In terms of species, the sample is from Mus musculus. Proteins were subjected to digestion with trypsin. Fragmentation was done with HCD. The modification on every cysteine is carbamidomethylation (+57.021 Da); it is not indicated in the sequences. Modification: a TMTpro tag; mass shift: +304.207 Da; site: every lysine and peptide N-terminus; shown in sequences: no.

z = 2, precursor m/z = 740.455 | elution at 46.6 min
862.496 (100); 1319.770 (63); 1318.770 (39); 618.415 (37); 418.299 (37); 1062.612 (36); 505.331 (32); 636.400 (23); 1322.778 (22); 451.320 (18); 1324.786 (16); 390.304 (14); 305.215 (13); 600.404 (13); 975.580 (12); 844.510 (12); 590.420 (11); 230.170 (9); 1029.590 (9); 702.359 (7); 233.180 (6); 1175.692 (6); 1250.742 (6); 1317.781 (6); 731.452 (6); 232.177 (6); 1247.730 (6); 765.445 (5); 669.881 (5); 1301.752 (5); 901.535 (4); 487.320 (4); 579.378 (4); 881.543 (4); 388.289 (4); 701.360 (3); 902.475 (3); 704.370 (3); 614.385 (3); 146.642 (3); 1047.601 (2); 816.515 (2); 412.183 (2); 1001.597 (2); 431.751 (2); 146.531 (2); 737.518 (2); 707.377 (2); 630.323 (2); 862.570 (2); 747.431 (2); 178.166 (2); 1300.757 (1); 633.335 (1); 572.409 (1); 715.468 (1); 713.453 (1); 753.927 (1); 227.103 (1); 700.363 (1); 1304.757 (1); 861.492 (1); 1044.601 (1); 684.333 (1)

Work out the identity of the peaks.
* 451.320 = y1 +K
* 579.378 = y2 +Q
* 636.400 = y3 +G
* 765.445 = y4 +E
* 862.496 = y5 +P
* 431.751 = y5++
* 975.580 = y6 +L
* 1062.612 = y7 +S
* 418.299 = b1 +I
* 505.331 = b2 +S
* 618.415 = b3 +L
* 715.468 = b4 +P
* 844.510 = b5 +E
* 901.535 = b6 +G
* 1029.590 = b7 +Q
* 747.431 = y4-H2O
* 1044.601 = y7-H2O
* 487.320 = b2-H2O
* 600.404 = b3-H2O
* 390.304 = a1
* 590.420 = a3
* 816.515 = a5
* 1001.597 = a7
* 731.452 = precursor-H2O++
* 227.103 = internal-PE
* 412.183 = internal-PEGQ
* 305.215 = cleaved tag

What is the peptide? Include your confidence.
ISLPEGQK
Reliability: firm, 99%
Alternatives: -